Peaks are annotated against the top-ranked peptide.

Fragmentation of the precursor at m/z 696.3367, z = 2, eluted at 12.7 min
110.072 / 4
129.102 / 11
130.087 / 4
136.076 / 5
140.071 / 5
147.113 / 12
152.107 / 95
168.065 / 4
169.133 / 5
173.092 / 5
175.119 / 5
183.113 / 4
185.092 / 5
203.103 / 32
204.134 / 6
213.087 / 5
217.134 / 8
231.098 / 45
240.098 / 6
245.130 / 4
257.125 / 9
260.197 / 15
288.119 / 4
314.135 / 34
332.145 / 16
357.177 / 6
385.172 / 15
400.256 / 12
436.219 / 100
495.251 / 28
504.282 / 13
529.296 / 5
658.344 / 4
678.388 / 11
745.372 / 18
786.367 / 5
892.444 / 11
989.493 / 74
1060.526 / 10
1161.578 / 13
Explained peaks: 129.102 = y1-18, 130.087 = y1-17, 147.113 = y1, 173.092 = internal TA, 203.103 = a2, 204.134 = y2, 213.087 = b2-18, 217.134 = internal PF-28, 231.098 = b2, 245.130 = internal PF, 314.135 = b3-18, 332.145 = b3, 385.172 = b4-18, 400.256 = y3, 495.251 = y8^2+, 529.296 = y4, 658.344 = y5, 745.372 = y6, 786.367 = internal PFSEEK[Crotonyl], 892.444 = y7, 989.493 = y8, 1060.526 = y9, 1161.578 = y10
Peptide matches:
1) TETAPFSEEK[Crotonyl]GK [99%]
Elemental formula: C61H94N14O23 | Monoisotopic mass: 1390.6616 Da | Precursor error: -2.0 ppm | Matched intensity: 56% | Cleavages seen: 10 of 11 | From protein: Flagellar hook-associated protein 3 (flgL, P29744) | Location: 141-152 | Taxon: Escherichia coli | Precursor neutral mass: 1390.659 Da | Residues whose order the peaks leave open: T1-E2

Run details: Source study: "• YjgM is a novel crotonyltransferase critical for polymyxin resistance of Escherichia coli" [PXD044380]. This sample is of Escherichia coli origin. The sample: material: whole-cell protein; genotype: wild type; extract: crotonyl-lysine peptide enrichment. The digesting enzyme was trypsin. Recorded with HCD fragmentation (instrument: Q Exactive).